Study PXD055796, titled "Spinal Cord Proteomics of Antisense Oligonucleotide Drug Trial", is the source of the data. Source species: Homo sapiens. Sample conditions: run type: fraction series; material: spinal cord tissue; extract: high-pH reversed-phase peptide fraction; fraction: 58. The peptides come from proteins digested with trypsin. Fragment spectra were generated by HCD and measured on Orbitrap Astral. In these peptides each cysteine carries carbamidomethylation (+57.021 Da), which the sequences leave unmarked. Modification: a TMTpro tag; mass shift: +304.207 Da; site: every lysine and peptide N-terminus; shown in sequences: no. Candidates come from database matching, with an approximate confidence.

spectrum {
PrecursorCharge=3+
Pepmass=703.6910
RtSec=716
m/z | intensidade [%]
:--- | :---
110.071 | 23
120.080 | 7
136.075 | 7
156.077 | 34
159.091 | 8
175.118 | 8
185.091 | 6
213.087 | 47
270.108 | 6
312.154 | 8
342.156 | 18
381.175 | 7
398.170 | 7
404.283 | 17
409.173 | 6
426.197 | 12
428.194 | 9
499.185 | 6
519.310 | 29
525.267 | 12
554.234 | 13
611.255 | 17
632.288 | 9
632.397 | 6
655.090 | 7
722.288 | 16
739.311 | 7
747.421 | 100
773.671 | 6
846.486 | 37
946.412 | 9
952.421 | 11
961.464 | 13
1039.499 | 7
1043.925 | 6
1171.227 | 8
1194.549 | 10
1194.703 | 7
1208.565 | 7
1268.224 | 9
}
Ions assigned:
y1: 156.077
y2: 342.156
y4: 554.234
y5: 611.255
y6: 739.311
y8: 952.421
y11 2+: 632.288
b1: 404.283
b2: 519.310
b3: 632.397
b4: 747.421
b5: 846.486
y6-NH3: 722.288
internal PD-CO: 185.091
internal PD: 213.087
internal GPD: 270.108
internal DVP: 312.154
internal PDVN: 426.197
internal PDVNV: 525.267
immonium H: 110.071
immonium W: 159.091
Match: VDIDVPDVNVQGPDWH
Est. probability: 99%
Precursor mass error: +0.6 ppm; Intensity explained: 75%; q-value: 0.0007; Source protein: Neuroblast differentiation-associated protein AHNAK (AHNAK, Q09666); Location: 2876-2891; Precursor neutral mass: 2108.051 Da; Order not fixed by the main ion series: P6-V8, N9-V10, P13-D14